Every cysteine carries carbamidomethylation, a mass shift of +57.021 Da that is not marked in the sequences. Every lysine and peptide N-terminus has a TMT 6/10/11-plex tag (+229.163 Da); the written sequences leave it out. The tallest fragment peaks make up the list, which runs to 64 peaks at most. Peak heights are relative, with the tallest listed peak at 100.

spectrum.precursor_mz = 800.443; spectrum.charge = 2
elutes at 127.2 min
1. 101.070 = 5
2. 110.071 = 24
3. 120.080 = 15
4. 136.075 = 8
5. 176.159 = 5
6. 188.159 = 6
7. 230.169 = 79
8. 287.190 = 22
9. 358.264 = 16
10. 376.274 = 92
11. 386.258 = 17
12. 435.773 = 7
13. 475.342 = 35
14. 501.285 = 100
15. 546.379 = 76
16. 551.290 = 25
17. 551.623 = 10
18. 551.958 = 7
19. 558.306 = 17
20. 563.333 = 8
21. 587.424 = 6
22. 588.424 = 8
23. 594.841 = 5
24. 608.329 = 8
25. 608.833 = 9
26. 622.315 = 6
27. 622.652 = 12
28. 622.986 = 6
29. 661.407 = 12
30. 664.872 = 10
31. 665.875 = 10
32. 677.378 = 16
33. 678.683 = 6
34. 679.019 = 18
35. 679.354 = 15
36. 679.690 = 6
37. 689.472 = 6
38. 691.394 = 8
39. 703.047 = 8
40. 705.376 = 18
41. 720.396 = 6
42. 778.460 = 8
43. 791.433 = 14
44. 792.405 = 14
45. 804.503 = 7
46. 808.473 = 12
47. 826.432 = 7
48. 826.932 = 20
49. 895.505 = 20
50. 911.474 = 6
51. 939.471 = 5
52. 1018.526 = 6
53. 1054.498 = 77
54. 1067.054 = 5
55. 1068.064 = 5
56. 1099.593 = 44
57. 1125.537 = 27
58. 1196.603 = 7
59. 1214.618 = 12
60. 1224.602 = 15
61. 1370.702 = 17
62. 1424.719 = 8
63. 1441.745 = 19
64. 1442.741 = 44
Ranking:
* GVDGFSFDAVK - 0.99
Monoisotopic mass: 1598.8710 Da | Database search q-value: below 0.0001 | Taxon: Felis catus | Stretches of unproven order: none
Annotation:
- 376.274: y_1+
- 475.342: y_2+
- 546.379: y_3+
- 661.407: y_4+
- 808.473: y_5+
- 895.505: y_6+
- 1099.593: y_8+
- 1214.618: y_9+
- 287.190: b_1+
- 386.258: b_2+
- 501.285: b_3+
- 558.306: b_4+
- 705.376: b_5+
- 792.405: b_6+
- 939.471: b_7+
- 1054.498: b_8+
- 1125.537: b_9+
- 1224.602: b_10+
- 1196.603: y_9-H2O+
- 358.264: a_2+
- 677.378: a_5+
- 911.474: a_7+
- 791.433: parent-H2O++
- 120.080: F immonium
- 230.169: cleaved tag

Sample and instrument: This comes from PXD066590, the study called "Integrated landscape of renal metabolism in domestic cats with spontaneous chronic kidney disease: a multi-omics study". The sample was sourced from Felis catus. Experimental condition: material: kidney cortex. Proteins were digested with trypsin. Instrument = Orbitrap Fusion Lumos.